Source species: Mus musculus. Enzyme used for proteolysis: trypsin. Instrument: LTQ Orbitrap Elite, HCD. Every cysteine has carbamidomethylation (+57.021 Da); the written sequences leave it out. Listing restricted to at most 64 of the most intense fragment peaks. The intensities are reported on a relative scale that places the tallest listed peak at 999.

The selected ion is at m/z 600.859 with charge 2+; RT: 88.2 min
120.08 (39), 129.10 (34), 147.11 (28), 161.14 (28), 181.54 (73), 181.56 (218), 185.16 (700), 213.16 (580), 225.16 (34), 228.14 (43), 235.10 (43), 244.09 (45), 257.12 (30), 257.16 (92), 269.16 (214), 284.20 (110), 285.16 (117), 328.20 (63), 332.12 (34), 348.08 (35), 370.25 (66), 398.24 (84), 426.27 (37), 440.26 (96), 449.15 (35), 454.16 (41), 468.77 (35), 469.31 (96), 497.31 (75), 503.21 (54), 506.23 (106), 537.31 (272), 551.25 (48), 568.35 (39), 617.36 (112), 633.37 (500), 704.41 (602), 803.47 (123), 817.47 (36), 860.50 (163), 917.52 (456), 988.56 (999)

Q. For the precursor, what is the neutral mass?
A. Computed: 1199.703 Da. Method: (m/z − 1.00728) × 2.

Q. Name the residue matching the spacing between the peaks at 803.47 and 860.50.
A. The residue matching the gap of 57.03 is glycine (G), residue mass 57.02.

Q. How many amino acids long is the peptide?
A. 12 residues.

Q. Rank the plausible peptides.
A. VLAGGVAPTLFR
Certainty: high
Runners-up: none

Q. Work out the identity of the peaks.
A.
120.08 imm(F)
185.16 a2
213.16 b2
228.14 GVA internal
284.20 b3
285.16 AGGV internal
370.25 a5
398.24 b5
469.31 a6
497.31 b6
568.35 b7
633.37 y5
704.41 y6
803.47 y7
860.50 y8
917.52 y9
988.56 y10

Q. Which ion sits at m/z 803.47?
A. Ion y7 is the peak at m/z 803.47: the last 7 residues (VAPTLFR), charge 1+.

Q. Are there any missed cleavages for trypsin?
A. There are none.